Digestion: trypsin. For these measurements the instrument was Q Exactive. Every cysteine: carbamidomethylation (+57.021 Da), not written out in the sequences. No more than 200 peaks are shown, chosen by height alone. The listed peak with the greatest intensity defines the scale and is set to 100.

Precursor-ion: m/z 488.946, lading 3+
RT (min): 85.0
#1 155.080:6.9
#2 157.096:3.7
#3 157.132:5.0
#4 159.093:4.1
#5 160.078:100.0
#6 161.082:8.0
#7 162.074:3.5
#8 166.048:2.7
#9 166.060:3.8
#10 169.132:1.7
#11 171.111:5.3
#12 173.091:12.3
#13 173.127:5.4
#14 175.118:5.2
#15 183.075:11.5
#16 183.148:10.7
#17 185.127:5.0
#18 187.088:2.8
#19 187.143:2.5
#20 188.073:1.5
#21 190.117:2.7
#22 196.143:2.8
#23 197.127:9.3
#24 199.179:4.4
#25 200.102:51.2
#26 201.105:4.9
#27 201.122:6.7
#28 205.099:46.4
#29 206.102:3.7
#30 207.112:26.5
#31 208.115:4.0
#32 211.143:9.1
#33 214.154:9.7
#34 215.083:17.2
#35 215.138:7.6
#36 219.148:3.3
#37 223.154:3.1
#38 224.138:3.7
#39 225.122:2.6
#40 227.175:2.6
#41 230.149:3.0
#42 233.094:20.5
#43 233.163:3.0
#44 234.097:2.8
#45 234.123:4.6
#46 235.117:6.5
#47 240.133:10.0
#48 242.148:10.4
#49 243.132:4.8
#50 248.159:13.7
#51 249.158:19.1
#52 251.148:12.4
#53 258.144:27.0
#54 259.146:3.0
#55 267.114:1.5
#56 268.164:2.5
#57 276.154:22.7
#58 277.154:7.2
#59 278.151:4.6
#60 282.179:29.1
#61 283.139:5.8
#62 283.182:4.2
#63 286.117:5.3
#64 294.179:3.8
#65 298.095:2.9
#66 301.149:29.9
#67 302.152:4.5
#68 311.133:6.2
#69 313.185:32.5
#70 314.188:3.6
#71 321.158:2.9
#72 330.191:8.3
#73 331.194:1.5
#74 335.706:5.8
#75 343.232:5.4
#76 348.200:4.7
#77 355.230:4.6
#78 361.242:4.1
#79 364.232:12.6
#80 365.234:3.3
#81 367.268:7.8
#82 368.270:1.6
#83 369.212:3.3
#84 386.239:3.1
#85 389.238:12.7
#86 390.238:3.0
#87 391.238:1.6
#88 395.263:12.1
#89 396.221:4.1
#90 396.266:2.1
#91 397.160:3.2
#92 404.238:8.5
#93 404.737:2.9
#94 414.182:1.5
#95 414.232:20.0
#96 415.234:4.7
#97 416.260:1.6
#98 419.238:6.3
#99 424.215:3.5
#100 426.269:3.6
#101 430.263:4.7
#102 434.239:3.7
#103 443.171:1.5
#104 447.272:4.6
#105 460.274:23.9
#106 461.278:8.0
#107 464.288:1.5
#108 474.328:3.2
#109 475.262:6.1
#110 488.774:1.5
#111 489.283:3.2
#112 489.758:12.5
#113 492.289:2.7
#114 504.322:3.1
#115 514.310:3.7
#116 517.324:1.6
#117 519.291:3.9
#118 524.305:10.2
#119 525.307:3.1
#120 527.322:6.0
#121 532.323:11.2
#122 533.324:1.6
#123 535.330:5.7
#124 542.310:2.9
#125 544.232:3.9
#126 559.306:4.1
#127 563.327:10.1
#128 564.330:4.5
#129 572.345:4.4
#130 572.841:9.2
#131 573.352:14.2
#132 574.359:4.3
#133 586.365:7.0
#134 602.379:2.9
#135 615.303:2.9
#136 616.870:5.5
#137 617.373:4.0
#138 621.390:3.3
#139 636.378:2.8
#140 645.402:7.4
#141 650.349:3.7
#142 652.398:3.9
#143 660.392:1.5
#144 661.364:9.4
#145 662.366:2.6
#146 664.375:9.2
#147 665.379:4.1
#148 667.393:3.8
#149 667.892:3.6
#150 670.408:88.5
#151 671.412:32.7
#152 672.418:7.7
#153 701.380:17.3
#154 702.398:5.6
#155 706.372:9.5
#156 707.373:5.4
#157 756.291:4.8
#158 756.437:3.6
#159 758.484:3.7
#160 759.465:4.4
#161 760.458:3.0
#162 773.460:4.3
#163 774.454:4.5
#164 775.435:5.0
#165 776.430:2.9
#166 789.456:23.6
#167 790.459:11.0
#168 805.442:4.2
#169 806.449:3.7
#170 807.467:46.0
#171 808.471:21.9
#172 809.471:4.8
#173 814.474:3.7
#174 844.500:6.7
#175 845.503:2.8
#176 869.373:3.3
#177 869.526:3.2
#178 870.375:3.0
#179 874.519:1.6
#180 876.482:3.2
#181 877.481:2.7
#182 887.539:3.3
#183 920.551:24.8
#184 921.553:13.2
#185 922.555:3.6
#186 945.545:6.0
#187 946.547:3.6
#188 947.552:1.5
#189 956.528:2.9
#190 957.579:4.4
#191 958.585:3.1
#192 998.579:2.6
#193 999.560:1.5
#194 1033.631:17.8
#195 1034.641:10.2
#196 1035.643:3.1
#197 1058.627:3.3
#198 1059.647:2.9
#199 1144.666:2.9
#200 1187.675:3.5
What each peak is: 205.099 a_2, 206.102 a_2+i, 215.083 b_2-H2O, 233.094 b_2, 234.097 b_2+i, 258.144 y_2-H2O, 259.146 y_2-H2O+i, 276.154 y_2, 277.154 y_2+i, 282.179 internal PIA, 283.139 internal TAQ-H2O, 283.182 internal PIA+i, 286.117 b_3-H2O, 301.149 internal TAQ, 302.152 internal TAQ+i, 313.185 internal AQL, 314.188 internal AQL+i, 335.706 y_6(2+), 348.200 internal IHP, 355.230 internal QLI, 364.232 internal LIH, 365.234 internal LIH+i, 389.238 y_3, 390.238 y_3+i, 391.238 y_3+2i, 395.263 internal PIAI, 396.266 internal PIAI+i, 404.238 y_7(2+), 404.737 y_7(2+)+i, 414.182 b_4-H2O, 414.232 internal TAQL, 415.234 internal TAQL+i, 419.238 internal HPIA, 426.269 internal AQLI, 460.274 y_4, 461.278 y_4+i, 492.289 internal QLIH, 517.324 y_9(2+), 524.305 internal PIAIE, 525.307 internal PIAIE+i, 572.345 y_10-H2O(2+), 572.841 y_10-NH3(2+), 573.352 y_5, 574.359 y_5+i, 616.870 y_11(2+), 617.373 y_11(2+)+i, 652.398 y_6-H2O, 667.393 y_12(2+), 667.892 y_12(2+)+i, 670.408 y_6, 671.412 y_6+i, 672.418 y_6+2i, 789.456 y_7-H2O, 790.459 y_7-H2O+i, 807.467 y_7, 808.471 y_7+i, 809.471 y_7+2i, 920.551 y_8, 921.553 y_8+i, 922.555 y_8+2i, 1033.631 y_9, 1034.641 y_9+i, 1035.643 y_9+2i, 1144.666 y_10-NH3
Best hit: MTAQLIHPIAIEK 0.99
Chemical formula: C66H113N17O18S | Calculated monoisotopic mass: 1463.8170 Da | Cleavages seen: 10 of 12 | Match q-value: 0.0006 | Observed mass: 1463.816 Da | Residues whose order the peaks leave open: A3-Q4, E12-K13